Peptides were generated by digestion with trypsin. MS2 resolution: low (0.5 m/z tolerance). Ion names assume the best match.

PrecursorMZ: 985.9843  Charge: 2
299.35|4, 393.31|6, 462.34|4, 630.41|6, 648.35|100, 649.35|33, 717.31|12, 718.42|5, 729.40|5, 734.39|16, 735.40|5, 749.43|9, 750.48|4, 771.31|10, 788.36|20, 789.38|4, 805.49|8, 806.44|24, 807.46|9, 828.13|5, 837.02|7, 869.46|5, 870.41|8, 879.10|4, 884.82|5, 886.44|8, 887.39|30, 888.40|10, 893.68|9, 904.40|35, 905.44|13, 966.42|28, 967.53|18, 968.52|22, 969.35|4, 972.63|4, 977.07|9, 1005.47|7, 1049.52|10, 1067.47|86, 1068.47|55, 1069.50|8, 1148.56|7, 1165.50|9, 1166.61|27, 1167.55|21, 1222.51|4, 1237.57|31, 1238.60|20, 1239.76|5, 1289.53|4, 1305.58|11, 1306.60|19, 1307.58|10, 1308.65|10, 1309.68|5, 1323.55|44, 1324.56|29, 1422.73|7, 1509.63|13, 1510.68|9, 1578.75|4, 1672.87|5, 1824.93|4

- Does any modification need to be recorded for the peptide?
  Yes, list carbamidomethylation on C11.

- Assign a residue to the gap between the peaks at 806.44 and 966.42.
  With a residue mass of 160.03, cysteine (C) with carbamidomethylation matches the gap of 159.98.

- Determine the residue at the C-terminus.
  It is lysine (K).

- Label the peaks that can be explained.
  393.31 y3+ +FVK, 648.35 y6+ +PGT, 749.43 y7+ +T, 806.44 y8+ +G, 966.42 y9+ +C(cam), 1067.47 y10+ +T, 1166.61 y11+ +V, 1237.57 y12+ +A, 1308.65 y13+ +A, 1422.73 y14+ +N, 1509.63 y15+ +S, 1672.87 y16+ +Y, 837.02 y16++, 893.68 y17++ +L, 462.34 b4+, 734.39 b7+ +SNA, 805.49 b8+ +A, 904.40 b9+ +V, 1005.47 b10+ +T, 1165.50 b11+ +C(cam), 1222.51 b12+ +G, 1323.55 b13+ +T, 1578.75 b16+ +PGT, 1824.93 b18+ +FV, 630.41 y6-H2O+, 1049.52 y10-H2O+, 717.31 b7-NH3+, 886.44 b9-H2O+, 887.39 b9-NH3+, 1305.58 b13-H2O+, 1306.60 b13-NH3+, 788.36 b8-NH3+ or y8-H2O+, 977.07 parent-H2O++, 649.35 y6+ isotope, 718.42 b7-NH3+ isotope, 735.40 b7+ isotope, 750.48 y7+ isotope, 807.46 y8+ isotope, 888.40 b9-NH3+ isotope, 905.44 b9+ isotope, 967.53 y9+ isotope, 1068.47 y10+ isotope, 1167.55 y11+ isotope, 1238.60 y12+ isotope, 1307.58 b13-NH3+ isotope, 1309.68 y13+ isotope, 1324.56 b13+ isotope, 1510.68 y15+ isotope

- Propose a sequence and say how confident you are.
  - NALYSNAAVTC(cam)GTPGTFVK, probability 99%

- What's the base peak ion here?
  m/z 648.35 is labelled y6+, which refers to the last 6 residues (PGTFVK), charge 1+.

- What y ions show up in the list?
  y3, y6, y7, y8, y9, y10, y11, y12, y13, y14, y15, y16 and y17.

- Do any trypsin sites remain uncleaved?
  Missed sites: 0.

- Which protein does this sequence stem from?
  Calpain catalytic domain-containing protein (A0A8W8MCE2), residues 245 to 263; it is shared, with other genes numbering 4.